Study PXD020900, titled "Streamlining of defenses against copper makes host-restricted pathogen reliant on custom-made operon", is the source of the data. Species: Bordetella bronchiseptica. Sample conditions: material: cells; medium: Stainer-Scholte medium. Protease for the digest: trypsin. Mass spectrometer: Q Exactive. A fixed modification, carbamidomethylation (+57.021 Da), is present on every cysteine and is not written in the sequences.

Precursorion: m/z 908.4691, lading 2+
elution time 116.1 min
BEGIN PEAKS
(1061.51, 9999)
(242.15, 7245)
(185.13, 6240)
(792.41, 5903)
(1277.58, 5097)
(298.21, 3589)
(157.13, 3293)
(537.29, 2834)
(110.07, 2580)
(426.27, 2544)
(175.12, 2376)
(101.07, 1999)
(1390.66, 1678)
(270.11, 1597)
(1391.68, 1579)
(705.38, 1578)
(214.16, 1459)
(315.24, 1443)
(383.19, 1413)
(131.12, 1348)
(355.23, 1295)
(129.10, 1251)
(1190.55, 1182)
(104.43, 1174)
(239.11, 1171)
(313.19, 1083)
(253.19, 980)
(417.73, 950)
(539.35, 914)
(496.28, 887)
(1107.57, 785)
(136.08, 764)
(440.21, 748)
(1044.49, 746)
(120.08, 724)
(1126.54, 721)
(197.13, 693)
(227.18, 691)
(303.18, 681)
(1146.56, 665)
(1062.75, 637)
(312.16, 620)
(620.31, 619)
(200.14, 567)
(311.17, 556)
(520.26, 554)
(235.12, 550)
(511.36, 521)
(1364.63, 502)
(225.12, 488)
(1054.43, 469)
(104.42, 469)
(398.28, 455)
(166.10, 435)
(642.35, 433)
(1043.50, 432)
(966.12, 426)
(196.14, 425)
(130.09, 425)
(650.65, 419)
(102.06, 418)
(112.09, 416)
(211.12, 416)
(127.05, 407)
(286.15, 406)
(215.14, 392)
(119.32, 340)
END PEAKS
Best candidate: ALLQISEPGDSPAPHQR
Assignment confidence: almost certain, 99%
Alternatives: none found
Formula: C78H126N24O26 | Calculated monoisotopic mass: 1814.9275 Da | Explained intensity: 72% | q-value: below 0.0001 | Protein match: Chaperone protein HscA homolog (hscA, Q7WK59) | Protein positions: 2-18 | Taxon: Bordetella bronchiseptica | Precursor neutral mass: 1814.924 Da
Peaks accounted for: 101.07 imm Q, 102.06 imm E, 110.07 imm H, 112.09 imm R-17, 157.13 a2, 175.12 y1, 185.13 b2, 214.16 int LQ-28, 227.18 int LL, 235.12 int PH, 242.15 int LQ, 270.11 int PGD, 286.15 y2-17, 298.21 b3, 303.18 y2, 355.23 int LLQ, 398.28 a4, 426.27 b4, 511.36 a5, 520.26 y4-17, 537.29 y4, 539.35 b5, 705.38 y6, 792.41 y7, 1043.50 y10-18, 1044.49 y10-17, 1061.51 y10, 1190.55 y11, 1277.58 y12, 1390.66 y13